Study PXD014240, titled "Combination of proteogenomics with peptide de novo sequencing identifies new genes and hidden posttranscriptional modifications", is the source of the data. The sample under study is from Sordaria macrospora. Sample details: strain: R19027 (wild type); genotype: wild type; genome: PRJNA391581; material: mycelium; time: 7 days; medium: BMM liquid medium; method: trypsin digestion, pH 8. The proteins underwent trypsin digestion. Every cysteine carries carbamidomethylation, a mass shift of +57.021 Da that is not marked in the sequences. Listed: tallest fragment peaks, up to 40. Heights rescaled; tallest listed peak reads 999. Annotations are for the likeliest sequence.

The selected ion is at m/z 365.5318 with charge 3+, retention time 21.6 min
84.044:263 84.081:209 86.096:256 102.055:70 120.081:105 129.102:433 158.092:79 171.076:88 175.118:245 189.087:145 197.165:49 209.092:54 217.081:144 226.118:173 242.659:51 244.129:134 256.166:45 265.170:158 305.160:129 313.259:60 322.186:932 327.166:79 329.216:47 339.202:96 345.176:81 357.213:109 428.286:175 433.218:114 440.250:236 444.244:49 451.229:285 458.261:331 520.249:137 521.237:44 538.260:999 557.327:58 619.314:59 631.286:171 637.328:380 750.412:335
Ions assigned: 175.118 -> y1 +R | 322.186 -> y2 +F | 451.229 -> y3 +E | 226.118 -> y3²⁺ | 538.260 -> y4 +S | 637.328 -> y5 +V | 750.412 -> y6 +L | 217.081 -> b2 +TD | 345.176 -> b3 +K | 458.261 -> b4 +L | 557.327 -> b5 +V | 158.092 -> y1-NH3 | 305.160 -> y2-NH3 | 433.218 -> y3-H2O | 520.249 -> y4-H2O | 521.237 -> y4-NH3 | 619.314 -> y5-H2O | 327.166 -> b3-H2O | 440.250 -> b4-H2O | 189.087 -> a2 | 244.129 -> internal-DK | 357.213 -> internal-DKL | 428.286 -> internal-KLVS | 84.044 -> imm E-H2O | 84.081 -> imm K-NH3 | 86.096 -> imm L/I | 102.055 -> imm E | 120.081 -> imm F
Rank 1: TDKLVSEFR
Probability: 0.99
Next best: none
PTMs: none
Theoretical neutral mass: 1093.5768 Da
Explained intensity: 83%
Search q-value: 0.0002
Protein: V-type proton ATPase subunit (SMACR_08273, A0A8S8ZSC8)
Precursor neutral mass: 1093.574 Da
Peptide ends: one end was not made by the enzyme
Stretches of unproven order: T1-D2